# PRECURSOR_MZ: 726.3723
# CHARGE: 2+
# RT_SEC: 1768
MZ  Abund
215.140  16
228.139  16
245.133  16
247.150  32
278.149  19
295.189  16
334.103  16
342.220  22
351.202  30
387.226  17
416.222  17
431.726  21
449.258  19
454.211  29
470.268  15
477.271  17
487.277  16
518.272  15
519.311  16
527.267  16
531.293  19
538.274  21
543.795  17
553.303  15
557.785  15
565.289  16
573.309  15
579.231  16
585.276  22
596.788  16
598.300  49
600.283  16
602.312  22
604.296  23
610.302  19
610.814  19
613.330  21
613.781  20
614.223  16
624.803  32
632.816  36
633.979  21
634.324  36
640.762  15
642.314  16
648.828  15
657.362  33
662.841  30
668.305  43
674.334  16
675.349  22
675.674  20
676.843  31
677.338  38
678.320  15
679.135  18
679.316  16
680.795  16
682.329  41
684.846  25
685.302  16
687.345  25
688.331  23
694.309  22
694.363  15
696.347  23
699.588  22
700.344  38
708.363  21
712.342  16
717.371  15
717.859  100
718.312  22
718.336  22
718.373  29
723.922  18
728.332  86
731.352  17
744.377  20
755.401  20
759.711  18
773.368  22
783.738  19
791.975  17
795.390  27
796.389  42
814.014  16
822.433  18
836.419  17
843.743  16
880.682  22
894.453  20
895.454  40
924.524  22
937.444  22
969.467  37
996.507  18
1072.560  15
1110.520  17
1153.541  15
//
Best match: VKNDTVTVEDGFK (probable, 90%)
Modified residues: none
Elemental formula: C63H102N16O23
Monoisotopic mass: 1450.7304 Da
Protein: Uncharacterized protein (CE91St7_28450, A0A076ILE5)
Residues: 26-38
Order taken from the database: K2-N3, D4-T5, T7-D10, G11-K13
Ion assignments: 342.220 b3, 351.202 y3, 657.362 b6, 676.843 y12 2+, 677.338 y12 2+ 13C, 717.371 precursor-H2O 2+, 717.859 precursor-NH3 2+, 795.390 y7, 894.453 y8, 1110.520 y10

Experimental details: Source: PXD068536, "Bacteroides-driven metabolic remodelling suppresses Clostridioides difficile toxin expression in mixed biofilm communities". The specimen is from Phocaeicola dorei CL02T00C15. The study asks how Bacteroides species change Clostridioides difficile toxin expression in mixed biofilms. Proteomics compares Phocaeicola (Bacteroides) dorei biofilms grown alone with biofilms co-cultured with C. difficile, three biological replicates each. Proteins were proteolysed with trypsin. The instrument was timsTOF Pro.